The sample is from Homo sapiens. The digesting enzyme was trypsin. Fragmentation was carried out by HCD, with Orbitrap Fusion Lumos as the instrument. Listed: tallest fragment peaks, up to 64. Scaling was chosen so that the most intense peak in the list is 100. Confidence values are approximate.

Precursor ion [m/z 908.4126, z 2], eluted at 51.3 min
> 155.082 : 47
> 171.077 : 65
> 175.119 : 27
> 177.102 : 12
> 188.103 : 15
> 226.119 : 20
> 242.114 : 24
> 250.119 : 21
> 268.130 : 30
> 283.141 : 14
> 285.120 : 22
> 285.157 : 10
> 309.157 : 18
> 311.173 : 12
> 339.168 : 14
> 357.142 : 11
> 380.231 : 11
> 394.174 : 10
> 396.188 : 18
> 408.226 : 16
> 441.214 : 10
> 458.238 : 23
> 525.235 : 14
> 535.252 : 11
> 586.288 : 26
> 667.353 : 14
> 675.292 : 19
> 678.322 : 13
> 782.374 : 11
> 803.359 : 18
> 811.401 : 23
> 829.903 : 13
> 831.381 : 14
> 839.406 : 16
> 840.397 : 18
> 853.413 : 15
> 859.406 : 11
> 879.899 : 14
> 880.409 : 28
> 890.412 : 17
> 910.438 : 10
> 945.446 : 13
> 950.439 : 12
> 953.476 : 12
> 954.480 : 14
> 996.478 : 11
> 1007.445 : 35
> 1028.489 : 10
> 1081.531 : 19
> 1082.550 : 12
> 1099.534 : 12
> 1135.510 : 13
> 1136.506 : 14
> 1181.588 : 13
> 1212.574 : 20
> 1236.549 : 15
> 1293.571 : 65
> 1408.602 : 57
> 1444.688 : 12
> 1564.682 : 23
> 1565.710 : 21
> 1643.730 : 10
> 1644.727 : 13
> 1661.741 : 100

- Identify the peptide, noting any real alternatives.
  GPPGVN(+0.98)GTQGFQGC(+57.02)PGQ(+0.98)R, 0.99

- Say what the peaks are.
  b2 = 155.082; y1 = 175.119; b4 = 309.157; a5 = 380.231; b5 = 408.226; y4-NH3 = 441.214; y4 = 458.238; y6 = 675.292; y7 = 803.359; y16²⁺ = 831.381; y17²⁺ = 879.899; y9 = 1007.445; y10 = 1135.510; y10 13C = 1136.506; y11 = 1236.549; y12 = 1293.571; y13 = 1408.602; y15 = 1564.682; y16-H2O = 1643.730; y16-NH3 = 1644.727; y16 = 1661.741

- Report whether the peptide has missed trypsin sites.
  No site was missed.